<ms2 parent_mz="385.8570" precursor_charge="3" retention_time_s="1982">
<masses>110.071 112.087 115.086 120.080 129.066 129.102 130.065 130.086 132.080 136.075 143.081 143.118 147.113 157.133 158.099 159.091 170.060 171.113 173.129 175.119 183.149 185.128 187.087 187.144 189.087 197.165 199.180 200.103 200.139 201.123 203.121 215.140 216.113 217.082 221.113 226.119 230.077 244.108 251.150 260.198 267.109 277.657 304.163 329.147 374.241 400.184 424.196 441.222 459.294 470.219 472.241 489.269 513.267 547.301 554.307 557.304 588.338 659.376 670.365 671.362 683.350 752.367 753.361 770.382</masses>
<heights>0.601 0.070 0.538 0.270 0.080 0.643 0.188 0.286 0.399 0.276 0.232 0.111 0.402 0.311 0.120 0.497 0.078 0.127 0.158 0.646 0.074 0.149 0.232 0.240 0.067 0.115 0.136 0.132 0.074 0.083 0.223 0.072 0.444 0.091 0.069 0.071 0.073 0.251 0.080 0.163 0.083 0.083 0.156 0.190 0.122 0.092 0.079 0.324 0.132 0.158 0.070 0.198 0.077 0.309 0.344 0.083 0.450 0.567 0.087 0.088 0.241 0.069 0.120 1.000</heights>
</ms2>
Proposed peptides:
- AAGWSELHER - 0.99
Modified residues: none
Monoisotopic mass: 1154.5469 Da
Error: +2.0 ppm
Intensity explained: 38%
Bonds covered: 8 of 9
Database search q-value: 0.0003
Source protein: 4a-hydroxytetrahydrobiopterin dehydratase (PCBD2, A0A6J2E1G2)
Position in protein: 49-58
Species: Zalophus californianus
Order not fixed by the main ion series: none
Fragment matches: 110.071 H immonium; 112.087 R-NH3 immonium; 115.086 a2; 143.081 b2; 159.091 W immonium; 175.119 y1; 200.103 b3; 221.113 y3 2+; 277.657 y4 2+; 304.163 y2; 424.196 y3-NH3; 441.222 y3; 470.219 y7-NH3 2+; 554.307 y4; 683.350 y5; 752.367 y6-H2O; 753.361 y6-NH3; 770.382 y6

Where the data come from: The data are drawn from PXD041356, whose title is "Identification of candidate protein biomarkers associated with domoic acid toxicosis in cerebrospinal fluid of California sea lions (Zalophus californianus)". Species sampled: Zalophus californianus. Sample details: material: cerebrospinal fluid; setting: stranded animals in rehabilitation, collected post-mortem. Proteins were digested with trypsin. The spectra were recorded on Orbitrap Fusion Lumos.